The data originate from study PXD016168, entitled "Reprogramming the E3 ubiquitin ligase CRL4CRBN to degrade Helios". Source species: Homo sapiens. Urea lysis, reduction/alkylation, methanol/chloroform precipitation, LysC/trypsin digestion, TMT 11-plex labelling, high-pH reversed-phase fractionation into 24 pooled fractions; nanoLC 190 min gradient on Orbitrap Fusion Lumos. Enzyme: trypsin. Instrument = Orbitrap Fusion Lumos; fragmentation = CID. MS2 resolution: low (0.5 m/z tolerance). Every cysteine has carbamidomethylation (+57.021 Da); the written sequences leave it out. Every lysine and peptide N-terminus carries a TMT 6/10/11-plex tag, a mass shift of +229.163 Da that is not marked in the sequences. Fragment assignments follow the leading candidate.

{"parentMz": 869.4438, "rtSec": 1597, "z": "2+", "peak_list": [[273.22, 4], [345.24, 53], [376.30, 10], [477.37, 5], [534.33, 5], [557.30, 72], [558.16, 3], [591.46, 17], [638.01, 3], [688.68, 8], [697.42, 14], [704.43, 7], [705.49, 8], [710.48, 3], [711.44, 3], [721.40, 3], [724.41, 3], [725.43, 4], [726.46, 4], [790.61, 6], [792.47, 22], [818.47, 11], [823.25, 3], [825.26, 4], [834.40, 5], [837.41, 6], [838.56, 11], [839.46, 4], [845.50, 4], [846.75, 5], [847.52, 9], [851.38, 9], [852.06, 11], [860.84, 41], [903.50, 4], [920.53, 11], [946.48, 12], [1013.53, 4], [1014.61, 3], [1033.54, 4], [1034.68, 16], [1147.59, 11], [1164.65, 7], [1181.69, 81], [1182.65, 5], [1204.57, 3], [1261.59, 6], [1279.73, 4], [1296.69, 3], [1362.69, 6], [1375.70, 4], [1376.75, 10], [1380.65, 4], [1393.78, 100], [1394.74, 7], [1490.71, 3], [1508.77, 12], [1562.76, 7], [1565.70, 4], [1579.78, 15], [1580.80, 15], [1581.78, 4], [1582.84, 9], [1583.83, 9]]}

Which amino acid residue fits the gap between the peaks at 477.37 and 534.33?
The spacing of 56.96 matches glycine (G), whose residue mass is 57.02.

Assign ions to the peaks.
  376.30 y1
  477.37 y2
  534.33 y3
  591.46 y4
  705.49 y5
  792.47 y6
  920.53 y7
  1034.68 y8
  1181.69 y9
  1296.69 y10
  1393.78 y11
  697.42 y11++
  345.24 b1
  557.30 b3
  704.43 b4
  818.47 b5
  946.48 b6
  1033.54 b7
  1147.59 b8
  1204.57 b9
  1261.59 b10
  1362.69 b11
  903.50 y7-NH3
  1164.65 y9-NH3
  1279.73 y10-NH3
  1375.70 y11-H2O
  1376.75 y11-NH3
  860.84 p-H2O++
  558.16 b3 M+1
  1182.65 y9 M+1
  1394.74 y11 M+1

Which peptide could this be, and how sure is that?
DPDFNQSNGGTK
Match confidence: 99%

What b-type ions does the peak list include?
b1, b3, b4, b5, b6, b7, b8, b9, b10 and b11.

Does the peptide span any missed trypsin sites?
Count: 0.

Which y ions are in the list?
y1, y2, y3, y4, y5, y6, y7, y8, y9, y10 and y11.

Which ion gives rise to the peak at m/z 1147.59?
The signal at m/z 1147.59 corresponds to b8, namely the first 8 residues (DPDFNQSN), charge 1+.